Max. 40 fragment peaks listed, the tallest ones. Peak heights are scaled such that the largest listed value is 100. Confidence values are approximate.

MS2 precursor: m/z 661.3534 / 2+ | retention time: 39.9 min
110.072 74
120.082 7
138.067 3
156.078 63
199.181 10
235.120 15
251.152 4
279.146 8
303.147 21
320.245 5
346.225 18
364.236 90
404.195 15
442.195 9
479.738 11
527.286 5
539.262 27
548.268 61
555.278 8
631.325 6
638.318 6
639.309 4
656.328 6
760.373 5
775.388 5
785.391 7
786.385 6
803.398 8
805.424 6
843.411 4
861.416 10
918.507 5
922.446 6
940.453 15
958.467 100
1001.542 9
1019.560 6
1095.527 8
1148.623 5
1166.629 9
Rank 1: LIHPTENITFH (prob. 0.99)
Elemental formula: C61H92N16O17 | Theoretical neutral mass: 1320.6826 Da | Mass error: +7.3 ppm | Explained intensity: 91% | Species: Homo sapiens | Neutral mass: 1320.692 Da | Stretches of unproven order: none
Annotation: H immonium 110.072 | F immonium 120.082 | y1-H2O 138.067 | y1 156.078 | a2 199.181 | internal-HP 235.120 | internal-IH 251.152 | y2 303.147 | b3-H2O 346.225 | b3 364.236 | y3 404.195 | internal-PTEN 442.195 | y8++ 479.738 | y9-H2O++ 539.262 | y9++ 548.268 | internal-PTENI 555.278 | y5 631.325 | internal-PTENIT 656.328 | y6 760.373 | b7 805.424 | y7-H2O 843.411 | y7 861.416 | b8 918.507 | y8-H2O 940.453 | y8 958.467 | b9-H2O 1001.542 | b9 1019.560 | y9 1095.527 | b10-H2O 1148.623 | b10 1166.629

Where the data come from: The sample material stems from Homo sapiens. Fragmentation mode: HCD.